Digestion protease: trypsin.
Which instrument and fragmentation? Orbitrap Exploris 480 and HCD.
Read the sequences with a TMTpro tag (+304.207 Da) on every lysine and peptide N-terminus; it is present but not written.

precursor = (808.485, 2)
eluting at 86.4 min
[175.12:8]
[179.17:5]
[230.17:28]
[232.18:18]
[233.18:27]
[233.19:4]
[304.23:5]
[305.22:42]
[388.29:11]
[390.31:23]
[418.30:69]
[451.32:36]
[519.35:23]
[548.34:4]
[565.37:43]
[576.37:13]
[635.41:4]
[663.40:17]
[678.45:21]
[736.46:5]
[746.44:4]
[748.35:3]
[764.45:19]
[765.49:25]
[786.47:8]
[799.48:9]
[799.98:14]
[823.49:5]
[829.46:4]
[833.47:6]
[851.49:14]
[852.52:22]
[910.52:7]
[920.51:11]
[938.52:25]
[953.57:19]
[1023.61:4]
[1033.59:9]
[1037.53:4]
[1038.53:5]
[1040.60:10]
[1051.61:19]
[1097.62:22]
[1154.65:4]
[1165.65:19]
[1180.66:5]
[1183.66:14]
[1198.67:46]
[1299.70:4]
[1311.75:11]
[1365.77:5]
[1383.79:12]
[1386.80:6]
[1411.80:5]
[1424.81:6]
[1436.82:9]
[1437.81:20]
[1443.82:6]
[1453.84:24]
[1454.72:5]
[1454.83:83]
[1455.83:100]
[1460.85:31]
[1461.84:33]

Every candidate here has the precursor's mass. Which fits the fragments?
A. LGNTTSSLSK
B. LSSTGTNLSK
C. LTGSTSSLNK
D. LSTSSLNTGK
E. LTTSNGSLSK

Best fit: C
Counting the matched b and y ions gives 4 for A, 6 for B, 18 for C, 4 for D and 6 for E.

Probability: 99%
What each peak is: cleaved tag 305.22, a1 390.31, b1 418.30, y1 451.32, b2 519.35, y2-NH3 548.34, y2 565.37, b3 576.37, a4 635.41, b4 663.40, y3 678.45, a5 736.46, b5-H2O 746.44, b5 764.45, y4 765.49, prec-H2O++ 799.48, prec-H2O++ M+1 799.98, a6 823.49, b6-H2O 833.47, b6 851.49, y5 852.52, a7 910.52, b7-H2O 920.51, b7 938.52, y6 953.57, a8 1023.61, b8-H2O 1033.59, y7 1040.60, b8 1051.61, y8 1097.62, b9 1165.65, y9-H2O 1180.66, y9 1198.67